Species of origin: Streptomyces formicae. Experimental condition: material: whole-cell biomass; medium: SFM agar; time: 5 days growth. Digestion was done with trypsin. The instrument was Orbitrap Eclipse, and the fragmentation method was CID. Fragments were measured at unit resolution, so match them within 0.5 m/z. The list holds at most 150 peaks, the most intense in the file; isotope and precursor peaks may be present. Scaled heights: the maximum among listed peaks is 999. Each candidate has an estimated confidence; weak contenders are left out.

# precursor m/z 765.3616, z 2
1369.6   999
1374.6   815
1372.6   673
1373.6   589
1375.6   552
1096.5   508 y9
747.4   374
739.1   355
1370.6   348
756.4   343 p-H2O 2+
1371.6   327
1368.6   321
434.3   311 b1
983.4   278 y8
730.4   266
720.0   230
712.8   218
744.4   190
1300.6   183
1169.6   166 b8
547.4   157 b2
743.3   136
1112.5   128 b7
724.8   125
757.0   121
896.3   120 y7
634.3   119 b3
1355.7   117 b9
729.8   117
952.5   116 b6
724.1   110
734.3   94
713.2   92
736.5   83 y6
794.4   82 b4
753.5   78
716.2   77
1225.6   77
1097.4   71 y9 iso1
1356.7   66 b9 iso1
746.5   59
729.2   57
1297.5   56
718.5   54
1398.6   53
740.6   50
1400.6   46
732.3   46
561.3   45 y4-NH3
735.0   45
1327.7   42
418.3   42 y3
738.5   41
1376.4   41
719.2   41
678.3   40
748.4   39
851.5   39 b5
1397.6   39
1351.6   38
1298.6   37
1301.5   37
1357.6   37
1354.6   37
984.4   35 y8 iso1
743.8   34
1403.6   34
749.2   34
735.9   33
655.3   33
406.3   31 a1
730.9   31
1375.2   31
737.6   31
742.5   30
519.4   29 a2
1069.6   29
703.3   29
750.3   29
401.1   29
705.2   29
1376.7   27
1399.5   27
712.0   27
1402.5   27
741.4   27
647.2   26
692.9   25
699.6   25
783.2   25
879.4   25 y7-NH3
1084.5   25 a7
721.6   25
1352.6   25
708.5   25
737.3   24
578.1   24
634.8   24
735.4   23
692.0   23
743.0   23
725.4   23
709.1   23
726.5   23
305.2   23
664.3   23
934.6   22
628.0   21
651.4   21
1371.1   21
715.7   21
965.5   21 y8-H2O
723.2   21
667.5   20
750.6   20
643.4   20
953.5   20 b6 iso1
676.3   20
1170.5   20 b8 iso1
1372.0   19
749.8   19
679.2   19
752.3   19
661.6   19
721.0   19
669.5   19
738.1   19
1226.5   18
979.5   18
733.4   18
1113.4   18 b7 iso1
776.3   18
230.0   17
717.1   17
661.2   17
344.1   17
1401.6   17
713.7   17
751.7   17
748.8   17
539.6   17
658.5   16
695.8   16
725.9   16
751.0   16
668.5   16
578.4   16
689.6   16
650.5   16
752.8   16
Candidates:
1) (+304.21)-ELSC(+57.02)GTC(+57.02)GWR - 99%
PTMs: a TMTpro tag on the N-terminus, carbamidomethylation on C4 and carbamidomethylation on C7; Chemical formula: C57[13C]7H101N17[15N]2O20S2; Monoisotopic mass: 1528.7087 Da; Intensity explained: 23%; Bonds covered: 9 of 9; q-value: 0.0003; From protein: Uncharacterized protein (KY5_2608c, A0A291Q7Z0); Residues: 31-40; Organism: Streptomyces formicae; Observed mass: 1528.709 Da; Residues whose order the peaks leave open: none